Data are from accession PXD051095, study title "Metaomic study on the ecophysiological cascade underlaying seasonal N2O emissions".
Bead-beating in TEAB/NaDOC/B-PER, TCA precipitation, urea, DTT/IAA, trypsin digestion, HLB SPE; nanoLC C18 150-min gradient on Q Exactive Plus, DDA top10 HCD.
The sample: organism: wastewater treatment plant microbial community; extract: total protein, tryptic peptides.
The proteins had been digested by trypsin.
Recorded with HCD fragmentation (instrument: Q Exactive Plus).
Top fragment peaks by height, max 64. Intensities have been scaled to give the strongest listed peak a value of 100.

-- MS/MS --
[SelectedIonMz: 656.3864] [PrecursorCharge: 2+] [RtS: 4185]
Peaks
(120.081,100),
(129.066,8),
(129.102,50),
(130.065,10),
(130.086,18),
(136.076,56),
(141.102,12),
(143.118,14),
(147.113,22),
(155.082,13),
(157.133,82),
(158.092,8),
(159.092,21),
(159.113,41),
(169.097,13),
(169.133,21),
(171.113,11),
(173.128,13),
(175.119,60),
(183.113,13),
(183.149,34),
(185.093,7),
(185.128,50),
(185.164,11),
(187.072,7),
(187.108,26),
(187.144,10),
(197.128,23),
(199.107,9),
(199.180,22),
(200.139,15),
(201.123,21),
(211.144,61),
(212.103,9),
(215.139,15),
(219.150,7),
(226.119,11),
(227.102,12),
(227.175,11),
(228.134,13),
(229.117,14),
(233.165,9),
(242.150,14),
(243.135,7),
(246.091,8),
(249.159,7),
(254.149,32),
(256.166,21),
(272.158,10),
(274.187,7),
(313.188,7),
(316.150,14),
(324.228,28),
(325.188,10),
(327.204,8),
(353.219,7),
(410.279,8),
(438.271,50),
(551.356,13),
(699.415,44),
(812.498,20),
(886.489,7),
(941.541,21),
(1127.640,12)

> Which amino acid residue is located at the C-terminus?
That is arginine (R).

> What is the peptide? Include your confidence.
1. AISVELPNTIVR: 0.99

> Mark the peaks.
a2 at 157.13, y1-17 at 158.09, y1 at 175.12, b2 at 185.13, b3-18 at 254.15, b3 at 272.16, y2 at 274.19, internal SVE at 316.15, internal LPN at 325.19, b4-18 at 353.22, y6 at 699.42, y7 at 812.50, y8 at 941.54, y10 at 1127.64

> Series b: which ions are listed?
b2 and b3.

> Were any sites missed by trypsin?
None were missed.

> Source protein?
Elongation factor P (efp, A0A285BXN9, Nitrosomonas ureae), residues 121 to 132.

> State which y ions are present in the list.
y1, y2, y6, y7, y8 and y10.